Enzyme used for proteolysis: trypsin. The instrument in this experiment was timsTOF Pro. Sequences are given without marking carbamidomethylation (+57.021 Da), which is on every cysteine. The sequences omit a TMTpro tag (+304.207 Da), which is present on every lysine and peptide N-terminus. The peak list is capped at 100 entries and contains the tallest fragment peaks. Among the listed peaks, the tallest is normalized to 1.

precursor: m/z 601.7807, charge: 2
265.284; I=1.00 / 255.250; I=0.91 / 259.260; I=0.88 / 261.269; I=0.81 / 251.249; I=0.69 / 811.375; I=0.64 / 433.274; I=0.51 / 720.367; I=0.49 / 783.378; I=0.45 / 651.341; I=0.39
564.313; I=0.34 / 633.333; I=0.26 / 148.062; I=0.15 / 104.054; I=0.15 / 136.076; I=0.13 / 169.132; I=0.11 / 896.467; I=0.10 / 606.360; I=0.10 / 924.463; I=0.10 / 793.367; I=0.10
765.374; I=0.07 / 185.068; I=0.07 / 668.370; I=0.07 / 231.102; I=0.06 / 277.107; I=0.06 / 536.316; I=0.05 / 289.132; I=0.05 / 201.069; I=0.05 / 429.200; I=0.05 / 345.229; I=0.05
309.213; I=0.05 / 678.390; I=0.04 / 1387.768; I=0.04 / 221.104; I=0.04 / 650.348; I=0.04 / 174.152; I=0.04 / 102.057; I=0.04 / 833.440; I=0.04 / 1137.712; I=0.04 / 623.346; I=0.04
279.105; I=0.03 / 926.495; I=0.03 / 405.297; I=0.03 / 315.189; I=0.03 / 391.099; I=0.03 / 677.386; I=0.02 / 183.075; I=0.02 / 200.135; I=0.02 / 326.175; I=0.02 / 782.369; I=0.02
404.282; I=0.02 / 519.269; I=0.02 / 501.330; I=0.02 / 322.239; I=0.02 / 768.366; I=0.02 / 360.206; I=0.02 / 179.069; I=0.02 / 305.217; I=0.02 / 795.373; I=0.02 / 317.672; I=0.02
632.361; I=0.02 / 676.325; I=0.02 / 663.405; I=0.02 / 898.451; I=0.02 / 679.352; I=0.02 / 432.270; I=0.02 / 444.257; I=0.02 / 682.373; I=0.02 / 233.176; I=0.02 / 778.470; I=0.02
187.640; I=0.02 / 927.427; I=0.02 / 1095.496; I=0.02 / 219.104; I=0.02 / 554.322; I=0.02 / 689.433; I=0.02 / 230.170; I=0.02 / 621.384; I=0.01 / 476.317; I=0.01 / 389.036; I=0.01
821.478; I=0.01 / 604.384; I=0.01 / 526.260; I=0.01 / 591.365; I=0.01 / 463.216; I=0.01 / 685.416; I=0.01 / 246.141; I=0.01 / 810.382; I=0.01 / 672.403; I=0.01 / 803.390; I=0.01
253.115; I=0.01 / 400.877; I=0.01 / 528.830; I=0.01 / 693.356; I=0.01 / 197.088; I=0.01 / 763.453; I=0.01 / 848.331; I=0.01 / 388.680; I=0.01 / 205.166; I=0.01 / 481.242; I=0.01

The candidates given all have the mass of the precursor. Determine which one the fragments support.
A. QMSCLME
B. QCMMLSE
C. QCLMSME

Choose A, QMSCLME.

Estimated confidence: 95%
Fragment ions:
148.062  y1
279.105  y2
433.274  b1
564.313  b2
651.341  b3
811.375  b4
924.463  b5
633.333  b3-H2O
793.367  b4-H2O
536.316  a2
623.346  a3
783.378  a4
896.467  a5
104.054  immonium M
305.217  tag ion